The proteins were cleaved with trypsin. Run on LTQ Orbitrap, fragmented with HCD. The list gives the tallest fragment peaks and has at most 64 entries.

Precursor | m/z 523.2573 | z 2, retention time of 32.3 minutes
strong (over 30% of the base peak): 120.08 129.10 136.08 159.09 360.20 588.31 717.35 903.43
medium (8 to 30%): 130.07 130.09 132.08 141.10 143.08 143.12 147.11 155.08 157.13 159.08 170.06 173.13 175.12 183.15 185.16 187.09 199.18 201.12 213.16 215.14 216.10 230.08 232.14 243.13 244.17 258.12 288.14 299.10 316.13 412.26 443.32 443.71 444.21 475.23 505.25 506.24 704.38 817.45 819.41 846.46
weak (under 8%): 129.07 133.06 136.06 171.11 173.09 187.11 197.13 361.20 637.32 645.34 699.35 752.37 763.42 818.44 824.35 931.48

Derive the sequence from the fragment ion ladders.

The precursor at m/z 523.2573, charge 2+, has a neutral mass of 1044.500 Da.

For the y series, read from the C-terminus and start from water plus a proton (19.018):
y1 175.12: +156.10 = R
y2 232.14: +57.02 = G
y3 360.20: +128.06 = Q
y4 475.23: +115.03 = D
y5 588.31: +113.08 = L/I
y6 717.35: +129.04 = E
y7 903.43: +186.08 = W
From the final y ion to the whole peptide (MH+): 142.08 = possibly A + A

Sequence with mass gaps: <gap 142.08>WELDQGR. L = Leu or Ile.

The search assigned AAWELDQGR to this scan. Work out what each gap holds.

AA accounts for the 142.08 gap (calc. 142.074).
The whole peptide comes to 1044.499 Da, against 1044.500 measured.

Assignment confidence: secure
Labelled peaks: 143.08 = b2+ | 159.09 = W immonium | 175.12 = y1+ | 232.14 = y2+ | 360.20 = y3+ | 443.71 = y7-NH3++ | 444.21 = y7-NH3++ 13C | 475.23 = y4+ | 588.31 = y5+ | 699.35 = y6-H2O+ | 717.35 = y6+ | 903.43 = y7+